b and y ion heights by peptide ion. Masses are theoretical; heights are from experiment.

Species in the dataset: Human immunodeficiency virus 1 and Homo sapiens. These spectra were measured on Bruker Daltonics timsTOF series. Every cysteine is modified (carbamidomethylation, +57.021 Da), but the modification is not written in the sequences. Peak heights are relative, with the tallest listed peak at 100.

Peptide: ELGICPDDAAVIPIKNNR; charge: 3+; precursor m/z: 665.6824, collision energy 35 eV
```
243.13 = 24 <b2>
300.16 = 27 <b3>
371.22 = 20 <y6++>
403.20 = 31 <y3>
413.24 = 24 <b4>
427.76 = 35 <y7++>
512.82 = 40 <y9++>
531.30 = 34 <y4>
548.34 = 29 <y10++>
573.27 = 17 <b5>
605.85 = 23 <y11++>
644.38 = 26 <y5>
663.36 = 32 <y12++>
711.89 = 59 <y13++>
741.44 = 100 <y6>
791.90 = 91 <y14++>
796.92 = 19 <b15++>
848.45 = 30 <y15++>
854.52 = 31 <y7>
876.96 = 24 <y16++>
953.59 = 22 <y8>
971.41 = 16 <b9>
1024.63 = 22 <y9>
1095.66 = 20 <y10>
1325.72 = 13 <y12>
1422.77 = 22 <y13>
```

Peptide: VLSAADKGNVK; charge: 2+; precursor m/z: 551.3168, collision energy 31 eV
```
213.16 = 21 <b2>
246.18 = 28 <y2>
300.19 = 47 <b3>
371.23 = 28 <b4>
417.25 = 61 <y4>
545.34 = 50 <y5>
557.29 = 50 <b6>
660.37 = 82 <y6>
685.39 = 29 <b7>
731.40 = 44 <y7>
802.44 = 59 <y8>
856.45 = 26 <b9>
889.47 = 100 <y9>
1002.56 = 41 <y10>
```

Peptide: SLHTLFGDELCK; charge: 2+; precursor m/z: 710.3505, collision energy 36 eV
```
307.14 = 63 <y2>
338.18 = 57 <b3>
420.23 = 38 <y3>
439.23 = 30 <b4>
549.27 = 48 <y4>
552.31 = 100 <b5>
664.30 = 37 <y5>
699.38 = 38 <b6>
721.32 = 83 <y6>
756.40 = 34 <b7>
868.39 = 72 <y7>
871.43 = 37 <b8>
981.47 = 43 <y8>
1000.47 = 42 <b9>
1082.52 = 77 <y9>
1113.56 = 46 <b10>
1273.59 = 39 <b11>
```